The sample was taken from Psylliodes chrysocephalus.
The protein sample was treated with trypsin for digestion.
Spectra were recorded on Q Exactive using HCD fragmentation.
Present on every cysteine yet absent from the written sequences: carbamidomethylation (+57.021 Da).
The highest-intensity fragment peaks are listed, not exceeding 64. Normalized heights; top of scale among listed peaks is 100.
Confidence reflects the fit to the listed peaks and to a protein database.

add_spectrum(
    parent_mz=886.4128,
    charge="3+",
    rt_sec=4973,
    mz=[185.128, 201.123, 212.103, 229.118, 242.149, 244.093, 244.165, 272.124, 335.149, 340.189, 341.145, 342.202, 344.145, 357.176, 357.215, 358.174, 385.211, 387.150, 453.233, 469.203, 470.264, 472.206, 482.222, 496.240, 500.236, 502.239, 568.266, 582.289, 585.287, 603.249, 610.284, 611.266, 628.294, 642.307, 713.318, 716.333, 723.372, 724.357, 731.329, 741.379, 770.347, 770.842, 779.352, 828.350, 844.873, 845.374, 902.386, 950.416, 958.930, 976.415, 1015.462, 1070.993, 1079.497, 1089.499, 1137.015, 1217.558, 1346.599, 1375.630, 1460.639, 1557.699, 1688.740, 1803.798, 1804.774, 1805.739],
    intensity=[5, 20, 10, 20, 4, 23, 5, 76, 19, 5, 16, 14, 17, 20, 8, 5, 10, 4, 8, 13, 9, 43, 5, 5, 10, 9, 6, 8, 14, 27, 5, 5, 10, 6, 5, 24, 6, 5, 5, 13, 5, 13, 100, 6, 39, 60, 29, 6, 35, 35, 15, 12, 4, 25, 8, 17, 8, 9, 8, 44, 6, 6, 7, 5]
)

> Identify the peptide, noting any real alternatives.
GVDLDQLLDMPNEQLMELMHCR 0.99

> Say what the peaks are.
201.123 (int DL-CO); 212.103 (int PN); 229.118 (int DL); 242.149 (int QL); 244.093 (int DQ); 272.124 (b3); 335.149 (y2); 341.145 (int PNE); 342.202 (int LLD); 344.145 (int DLD); 357.176 (int LDQ); 357.215 (a4); 385.211 (b4); 469.203 (int PNEQ); 470.264 (int LDQL); 472.206 (y3); 482.222 (b5-H2O); 500.236 (b5); 582.289 (int PNEQL); 603.249 (y4); 610.284 (b6-H2O); 611.266 (b6-NH3); 628.294 (b6); 716.333 (y5); 723.372 (b7-H2O); 724.357 (b7-NH3); 741.379 (b7); 770.347 (y12-H2O++); 770.842 (y12-NH3++); 779.352 (y12++); 828.350 (y6-NH3); 844.873 (y13++); 845.374 (y6); 902.386 (y14++); 950.416 (y15-NH3++); 958.930 (y15++); 976.415 (y7); 1015.462 (y16++); 1070.993 (y17-NH3++); 1079.497 (y17++); 1089.499 (y8); 1137.015 (y18++); 1217.558 (y9); 1346.599 (y10); 1460.639 (y11); 1557.699 (y12); 1688.740 (y13)

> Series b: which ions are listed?
b3, b4, b5, b6 and b7.